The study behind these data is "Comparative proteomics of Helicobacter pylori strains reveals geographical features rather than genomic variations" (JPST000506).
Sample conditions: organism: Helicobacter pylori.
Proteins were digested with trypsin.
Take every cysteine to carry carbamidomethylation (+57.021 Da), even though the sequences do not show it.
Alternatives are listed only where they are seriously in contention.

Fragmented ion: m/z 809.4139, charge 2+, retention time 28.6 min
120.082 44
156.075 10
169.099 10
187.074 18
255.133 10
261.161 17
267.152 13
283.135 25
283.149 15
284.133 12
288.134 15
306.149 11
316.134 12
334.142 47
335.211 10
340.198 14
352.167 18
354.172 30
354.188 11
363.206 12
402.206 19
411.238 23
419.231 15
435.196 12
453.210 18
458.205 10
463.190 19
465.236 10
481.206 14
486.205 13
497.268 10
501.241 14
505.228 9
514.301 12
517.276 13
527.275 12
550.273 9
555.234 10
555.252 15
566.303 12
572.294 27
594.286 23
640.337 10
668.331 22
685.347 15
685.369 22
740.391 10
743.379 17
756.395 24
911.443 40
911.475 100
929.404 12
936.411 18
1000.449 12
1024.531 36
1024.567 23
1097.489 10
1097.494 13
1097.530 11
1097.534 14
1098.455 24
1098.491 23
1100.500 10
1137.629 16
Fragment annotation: 120.082 is imm(F); 156.075 is y1; 187.074 is b2; 306.149 is a3; 316.134 is b3-18; 334.142 is b3; 340.198 is y3; 352.167 is GFF internal; 411.238 is y4; 453.210 is a4; 463.190 is b4-18; 481.206 is b4; 501.241 is PANAF internal; 594.286 is b5; 743.379 is y7; 911.475 is y9; 1024.567 is y10; 1137.629 is y11
Sequence: EGFFILPANAFALAH
Probability: 0.99
Calculated mass: 1616.8351 Da
Precursor error: -13.5 ppm
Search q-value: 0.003
Source protein: dCTP deaminase (dcd, Q9ZKD0)
Residues: 77-91
Measured neutral mass: 1616.813 Da
Termini: one end was not made by the enzyme
Order not fixed by the main ion series: E1-G2, P7-A8, N9-F11, L13-A14